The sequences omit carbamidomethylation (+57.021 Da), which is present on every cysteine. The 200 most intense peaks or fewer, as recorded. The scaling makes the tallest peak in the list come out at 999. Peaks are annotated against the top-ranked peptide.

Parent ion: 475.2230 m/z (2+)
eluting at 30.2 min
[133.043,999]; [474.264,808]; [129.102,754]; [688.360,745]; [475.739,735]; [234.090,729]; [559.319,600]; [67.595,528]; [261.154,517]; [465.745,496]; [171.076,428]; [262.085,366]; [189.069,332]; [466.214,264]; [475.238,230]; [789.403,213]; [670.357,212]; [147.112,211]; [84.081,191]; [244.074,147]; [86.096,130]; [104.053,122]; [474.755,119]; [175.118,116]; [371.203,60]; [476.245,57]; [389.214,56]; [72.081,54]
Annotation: a1 (133.04) | y1-H2O (129.10) | y6 (688.36) | a2 (234.09) | y5 (559.32) | y2 (261.15) | b2 (262.09) | precursor-H2O++ (466.21) | y7 (789.40) | y1 (147.11) | imm(K-NH3) (84.08) | b2-H2O (244.07) | imm(L/I) (86.10) | y3-H2O (371.20) | y3 (389.21)
Likeliest peptide: CTEGLQNK
Confidence in the match: almost certain
Mods: only the fixed ones
Error: -2.1 ppm
Bonds covered: 6 of 7
Organism: Pseudomonas putida
Neutral mass: 948.431 Da

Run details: Taxonomy: Pseudomonas putida KT2440. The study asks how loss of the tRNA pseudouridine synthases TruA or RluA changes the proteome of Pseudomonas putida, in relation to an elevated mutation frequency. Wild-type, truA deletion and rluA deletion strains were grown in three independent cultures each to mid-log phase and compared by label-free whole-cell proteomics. Experimental condition: strain: PaW85 (KT2440 isogenic); material: whole cells; genotype: truA deletion; medium: M9 glucose + casamino acids; time: mid-log phase. The digest was prepared with trypsin. Instrument for these spectra: LTQ Orbitrap XL.